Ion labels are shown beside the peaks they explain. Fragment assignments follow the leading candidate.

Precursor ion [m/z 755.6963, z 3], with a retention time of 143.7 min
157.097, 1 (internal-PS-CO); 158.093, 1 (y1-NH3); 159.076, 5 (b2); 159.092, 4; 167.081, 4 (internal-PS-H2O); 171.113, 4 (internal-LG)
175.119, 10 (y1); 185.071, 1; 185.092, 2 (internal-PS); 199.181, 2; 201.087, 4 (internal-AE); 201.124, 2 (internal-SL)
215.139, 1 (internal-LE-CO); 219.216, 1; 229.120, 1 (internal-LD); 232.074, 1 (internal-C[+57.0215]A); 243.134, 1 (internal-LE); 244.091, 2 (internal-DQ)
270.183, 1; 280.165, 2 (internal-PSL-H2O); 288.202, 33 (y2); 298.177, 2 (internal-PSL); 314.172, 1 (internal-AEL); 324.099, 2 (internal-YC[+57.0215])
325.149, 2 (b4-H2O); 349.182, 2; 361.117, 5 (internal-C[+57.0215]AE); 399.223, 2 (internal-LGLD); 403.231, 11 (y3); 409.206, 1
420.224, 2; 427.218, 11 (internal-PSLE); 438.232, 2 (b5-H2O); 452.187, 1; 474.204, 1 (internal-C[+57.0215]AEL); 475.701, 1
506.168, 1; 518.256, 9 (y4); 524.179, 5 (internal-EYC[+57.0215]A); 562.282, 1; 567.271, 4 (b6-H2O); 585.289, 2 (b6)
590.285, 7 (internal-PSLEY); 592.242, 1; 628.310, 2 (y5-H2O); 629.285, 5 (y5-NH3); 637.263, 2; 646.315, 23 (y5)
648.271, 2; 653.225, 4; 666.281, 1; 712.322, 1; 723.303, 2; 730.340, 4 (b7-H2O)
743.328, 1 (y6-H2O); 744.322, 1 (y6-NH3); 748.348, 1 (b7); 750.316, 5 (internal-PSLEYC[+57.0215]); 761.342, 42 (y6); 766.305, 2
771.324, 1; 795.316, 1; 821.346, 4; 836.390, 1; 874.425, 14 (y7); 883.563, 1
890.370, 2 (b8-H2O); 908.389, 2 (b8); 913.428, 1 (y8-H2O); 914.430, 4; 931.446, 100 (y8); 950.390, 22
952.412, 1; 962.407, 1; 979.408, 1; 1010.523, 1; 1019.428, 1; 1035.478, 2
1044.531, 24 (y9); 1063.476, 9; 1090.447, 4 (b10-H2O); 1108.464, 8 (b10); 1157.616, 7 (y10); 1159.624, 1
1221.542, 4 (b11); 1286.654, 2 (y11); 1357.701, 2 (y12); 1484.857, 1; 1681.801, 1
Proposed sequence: SAPSLEYC[+57.0215]AELLGLDQDDLR - confident, 99%
Theoretical neutral mass: 2264.0631 Da; Mass error: +1.8 ppm; Matched intensity: 81%; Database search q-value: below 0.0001; From protein: Unconventional myosin-VI (Myo6, Q64331); Position in protein: 368-387; Species: Mus musculus; Stretches of unproven order: S1-A2, P3-E6

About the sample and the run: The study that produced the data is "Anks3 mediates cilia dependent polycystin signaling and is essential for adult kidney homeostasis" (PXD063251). The sample comes from Mus musculus. Sample conditions: strain: Pkd1 flox/flox; Pax8rtTA; TetOCre; material: primary kidney cell culture; extract: anti-Anks3 immunoprecipitate, 75 kDa gel band. Proteins were subjected to digestion with trypsin. MS instrument: Q Exactive Plus.